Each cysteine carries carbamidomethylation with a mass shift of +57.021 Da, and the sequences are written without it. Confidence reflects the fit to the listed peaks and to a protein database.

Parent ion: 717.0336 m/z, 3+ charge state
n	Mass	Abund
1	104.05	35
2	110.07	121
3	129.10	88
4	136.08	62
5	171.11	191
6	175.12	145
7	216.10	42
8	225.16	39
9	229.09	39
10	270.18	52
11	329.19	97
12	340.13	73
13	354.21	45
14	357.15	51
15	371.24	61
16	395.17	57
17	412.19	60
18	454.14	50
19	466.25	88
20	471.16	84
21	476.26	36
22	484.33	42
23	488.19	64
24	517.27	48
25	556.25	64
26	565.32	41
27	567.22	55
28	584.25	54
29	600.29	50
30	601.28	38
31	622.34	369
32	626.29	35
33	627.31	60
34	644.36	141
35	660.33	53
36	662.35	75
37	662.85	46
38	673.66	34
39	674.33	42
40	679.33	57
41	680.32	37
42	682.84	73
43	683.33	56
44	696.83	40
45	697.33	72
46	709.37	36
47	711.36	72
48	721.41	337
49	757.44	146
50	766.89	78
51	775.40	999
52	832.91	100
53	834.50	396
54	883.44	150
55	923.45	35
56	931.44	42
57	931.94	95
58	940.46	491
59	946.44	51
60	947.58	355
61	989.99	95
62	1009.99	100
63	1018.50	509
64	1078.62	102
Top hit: IGVNTDPERSEGHLCLPVR (confidence 99%)
Mods: only the fixed ones
Calculated mass: 2148.0746 Da
Error: +2.0 ppm
Matched intensity: 56%
Bonds covered: 13 of 18
Protein match: NAD kinase 2, mitochondrial (NADK2, Q4G0N4)
Organism: Homo sapiens
Precursor neutral mass: 2148.079 Da
Order not fixed by the main ion series: P7-E8, R9-E11, G12-H13, P17-V18
Peak labels:
| m/z | ion |
|---|---|
| 175.12 | y1 +R |
| 371.24 | y3 +PV |
| 484.33 | y4 +L |
| 644.36 | y5 +C |
| 757.44 | y6 +L |
| 476.26 | y8 2+ +GH |
| 662.35 | y11 2+ +RSE |
| 775.40 | y13 2+ +PE |
| 832.91 | y14 2+ +D |
| 883.44 | y15 2+ +T |
| 940.46 | y16 2+ +N |
| 627.31 | y16 3+ |
| 989.99 | y17 2+ +V |
| 660.33 | y17 3+ |
| 1018.50 | y18 2+ +G |
| 171.11 | b2 +IG |
| 270.18 | b3 +V |
| 600.29 | b6 +NTD |
| 696.83 | b13 2+ |
| 354.21 | y3-NH3 |
| 766.89 | y13-NH3 2+ |
| 931.44 | y16-H2O 2+ |
| 931.94 | y16-NH3 2+ |
| 1009.99 | y18-NH3 2+ |
| 679.33 | b7-H2O |
| 680.32 | b7-NH3 |
| 711.36 | parent-NH3 3+ |
| 216.10 | internal NT |
| 110.07 | immonium H |

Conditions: Sampled organism(s): Homo sapiens. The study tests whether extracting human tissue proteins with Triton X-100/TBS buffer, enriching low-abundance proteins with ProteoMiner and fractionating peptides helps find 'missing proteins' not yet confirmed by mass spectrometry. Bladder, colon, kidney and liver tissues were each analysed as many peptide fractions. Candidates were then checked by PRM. Sample details: material: liver tissue; method: LC-MS/MS, Q Exactive HF. Acquired with HCD fragmentation.